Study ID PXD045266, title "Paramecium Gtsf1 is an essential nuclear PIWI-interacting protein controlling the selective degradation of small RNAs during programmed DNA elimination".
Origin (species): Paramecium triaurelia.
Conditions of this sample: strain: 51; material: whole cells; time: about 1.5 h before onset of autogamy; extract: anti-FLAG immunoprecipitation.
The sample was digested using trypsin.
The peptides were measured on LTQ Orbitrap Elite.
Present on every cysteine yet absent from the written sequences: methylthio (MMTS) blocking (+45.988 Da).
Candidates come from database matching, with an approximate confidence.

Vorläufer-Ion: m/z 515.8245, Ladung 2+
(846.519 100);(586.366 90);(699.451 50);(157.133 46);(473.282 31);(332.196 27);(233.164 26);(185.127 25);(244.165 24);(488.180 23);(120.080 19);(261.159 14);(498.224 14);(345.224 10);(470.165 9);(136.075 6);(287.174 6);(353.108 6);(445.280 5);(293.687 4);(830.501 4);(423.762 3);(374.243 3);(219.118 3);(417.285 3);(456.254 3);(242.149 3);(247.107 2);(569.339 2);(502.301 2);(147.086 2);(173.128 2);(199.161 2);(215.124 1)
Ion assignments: 120.080 imm. F, 157.133 a2, 185.127 b2, 233.164 IF-CO internal, 242.149 LQ internal, 261.159 IF internal, 293.687 y5++, 332.196 b3, 345.224 y3, 374.243 IFI internal, 417.285 a4, 423.762 y7++, 445.280 b4, 456.254 y4-NH3, 473.282 y4, 502.301 FILQ internal, 569.339 y5-NH3, 586.366 y5, 699.451 y6, 846.519 y7
Proposed peptide: AIFILQIGR
Chance of being right: 99%
Lower-ranked matches: none
Mods: none | Formula: C49H83N13O11 | Calculated mass: 1029.6335 Da | Matched intensity: 82% | Bond coverage: 5 of 8 | Protein match: RING-type domain-containing protein (POCTA_138.1.T1310135, A0A8S1XSB0) | Protein positions: 308-316 | Precursor neutral mass: 1029.634 Da